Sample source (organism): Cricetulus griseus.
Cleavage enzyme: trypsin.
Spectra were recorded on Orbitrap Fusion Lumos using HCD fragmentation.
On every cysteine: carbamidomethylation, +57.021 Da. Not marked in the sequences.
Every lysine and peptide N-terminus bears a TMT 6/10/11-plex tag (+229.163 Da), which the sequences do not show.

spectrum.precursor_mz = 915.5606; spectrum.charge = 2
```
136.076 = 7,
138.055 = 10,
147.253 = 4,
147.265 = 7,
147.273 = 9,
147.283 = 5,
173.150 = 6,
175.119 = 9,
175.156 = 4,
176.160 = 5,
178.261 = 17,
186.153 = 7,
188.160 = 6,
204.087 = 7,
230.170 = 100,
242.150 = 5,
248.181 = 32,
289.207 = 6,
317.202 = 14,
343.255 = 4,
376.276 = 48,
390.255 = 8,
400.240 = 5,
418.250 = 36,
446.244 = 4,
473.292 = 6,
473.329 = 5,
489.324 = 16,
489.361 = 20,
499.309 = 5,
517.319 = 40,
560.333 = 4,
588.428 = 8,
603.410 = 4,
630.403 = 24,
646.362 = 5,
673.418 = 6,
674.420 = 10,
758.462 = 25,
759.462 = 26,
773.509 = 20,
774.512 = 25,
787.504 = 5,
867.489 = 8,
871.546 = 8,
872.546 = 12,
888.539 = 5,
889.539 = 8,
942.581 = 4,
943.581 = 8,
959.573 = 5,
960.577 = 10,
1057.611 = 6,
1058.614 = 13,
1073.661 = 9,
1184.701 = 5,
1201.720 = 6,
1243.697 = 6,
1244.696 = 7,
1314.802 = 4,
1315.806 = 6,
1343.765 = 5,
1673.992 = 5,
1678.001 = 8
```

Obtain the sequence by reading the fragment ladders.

Neutral precursor mass: 1829.107 Da, from m/z 915.5606 at charge 2+.

The y ions, taken from the C-terminus, build up from water plus a proton (19.018):
y1 376.276: +357.258 = K(+229.16)
y2 489.361: +113.085 = L/I
y3 588.428: +99.067 = V
y5 773.509: +185.081 = possibly A + N, or G + Q (order not shown)
y6 888.539: +115.030 = D
y7 959.573: +71.034 = A
From: last y ion; to: whole peptide (MH+); difference: 870.54 = a gap (residues unknown)

b ladder, starting at 1.007 for a proton, read from the N-terminus:
b1 317.202: +316.195 = S with the terminal +229.16
b2 418.250: +101.048 = T
b3 517.319: +99.069 = V
b4 630.403: +113.084 = L/I
b5 758.462: +128.059 = Q
b6 871.546: +113.084 = L/I
b7 942.581: +71.035 = A
b8 1057.611: +115.030 = D

Combined: STVLQLAD[185.081 Da]VLK. These steps give only the mass of each gap. L is written for L/I.

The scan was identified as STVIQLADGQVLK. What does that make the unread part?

GQ weighs 185.080, for the gap of 185.081.
Peptide mass: 1829.103 Da (calculated).

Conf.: 99%
Ions assigned: {"whole tag": 230.170, "a1": 289.207, "b1": 317.202, "y1": 376.276, "a2": 390.255, "b2-H2O": 400.240, "b2": 418.250, "a3": 489.324, "y2": 489.361, "b3-H2O": 499.309, "b3": 517.319, "y3": 588.428, "b4": 630.403, "b5": 758.462, "y5": 773.509, "b6": 871.546, "y6": 888.539, "b7": 942.581, "y7": 959.573, "b8": 1057.611}